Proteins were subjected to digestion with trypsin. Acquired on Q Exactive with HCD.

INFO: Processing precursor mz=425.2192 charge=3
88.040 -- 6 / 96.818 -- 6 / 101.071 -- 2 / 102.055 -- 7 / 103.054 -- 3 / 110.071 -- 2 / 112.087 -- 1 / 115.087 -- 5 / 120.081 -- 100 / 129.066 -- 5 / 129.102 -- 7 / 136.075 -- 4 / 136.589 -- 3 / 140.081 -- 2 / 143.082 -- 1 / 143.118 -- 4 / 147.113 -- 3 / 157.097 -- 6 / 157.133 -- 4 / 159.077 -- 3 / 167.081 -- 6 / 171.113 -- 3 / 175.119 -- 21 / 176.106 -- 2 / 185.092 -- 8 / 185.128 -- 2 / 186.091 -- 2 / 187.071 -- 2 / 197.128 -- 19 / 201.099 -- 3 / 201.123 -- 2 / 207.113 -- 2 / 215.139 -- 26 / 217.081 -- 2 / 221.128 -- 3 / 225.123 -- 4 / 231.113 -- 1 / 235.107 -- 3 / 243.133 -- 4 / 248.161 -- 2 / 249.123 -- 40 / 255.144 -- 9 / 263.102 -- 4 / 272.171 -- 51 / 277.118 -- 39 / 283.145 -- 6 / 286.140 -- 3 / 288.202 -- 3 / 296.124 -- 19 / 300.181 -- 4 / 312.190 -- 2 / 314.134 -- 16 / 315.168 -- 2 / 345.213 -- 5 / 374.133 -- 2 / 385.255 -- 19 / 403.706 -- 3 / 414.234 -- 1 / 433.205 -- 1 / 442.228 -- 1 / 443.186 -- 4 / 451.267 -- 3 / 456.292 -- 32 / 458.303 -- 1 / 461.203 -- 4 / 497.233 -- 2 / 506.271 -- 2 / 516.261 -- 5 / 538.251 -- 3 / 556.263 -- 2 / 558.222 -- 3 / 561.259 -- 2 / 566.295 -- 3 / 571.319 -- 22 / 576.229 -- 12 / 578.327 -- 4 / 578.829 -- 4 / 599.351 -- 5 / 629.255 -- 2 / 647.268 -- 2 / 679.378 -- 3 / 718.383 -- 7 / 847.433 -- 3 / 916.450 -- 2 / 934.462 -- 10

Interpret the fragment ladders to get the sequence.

Charge 3+ and m/z 425.2192 put the neutral mass of the precursor at 1272.636 Da.

In the y series, reading runs from the C-terminus and begins at water plus a proton (19.018):
y1 175.119: +156.101 = R
y2 272.171: +97.052 = P
y3 385.255: +113.084 = L/I
y4 456.292: +71.037 = A
y5 571.319: +115.027 = D
y6 718.383: +147.064 = F
y7 847.433: +129.050 = E
y8 934.462: +87.029 = S
Last y -> MH+ (whole peptide): 339.18 = an unread stretch

b series, read from the N-terminus, starting from a proton (1.007):
b2 243.133: +242.126 = possibly E + L/I, or K + N (order not shown)
b(n) 556.263: +313.130 = an unread stretch

Across the two ladders, b 243.133 to the complement of y 934.462: 97.06 = P

What the steps support is {242.126}PSEFDALPR; they leave the rest open. L stands for leucine or isoleucine, which have the same mass.

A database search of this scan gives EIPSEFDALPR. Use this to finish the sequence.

EI accounts for the 242.126 gap (calc. 242.127).
The peptide's calculated mass is 1272.635 Da.

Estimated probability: 0.99
Peak annotations: 88.040 -> imm. D, 102.055 -> a1, 112.087 -> imm. R-NH3, 120.081 -> imm. F, 136.589 -> y2 2+, 157.097 -> int PS-CO, 157.133 -> int AL-CO, 159.077 -> int DA-CO, 167.081 -> int PS-H2O, 175.119 -> y1, 185.092 -> int PS, 185.128 -> int AL, 187.071 -> int DA, 215.139 -> a2, 217.081 -> int SE, 225.123 -> b2-H2O, 235.107 -> int FD-CO, 243.133 -> b2, 249.123 -> int EF-CO, 255.144 -> y2-NH3, 263.102 -> int FD, 272.171 -> y2, 277.118 -> int EF, 296.124 -> int PSE-H2O, 312.190 -> a3, 314.134 -> int PSE, 385.255 -> y3, 456.292 -> y4, 461.203 -> int PSEF, 516.261 -> y9 2+, 538.251 -> b5-H2O, 556.263 -> b5, 571.319 -> y5, 576.229 -> int PSEFD, 647.268 -> int PSEFDA, 718.383 -> y6, 847.433 -> y7, 916.450 -> y8-H2O, 934.462 -> y8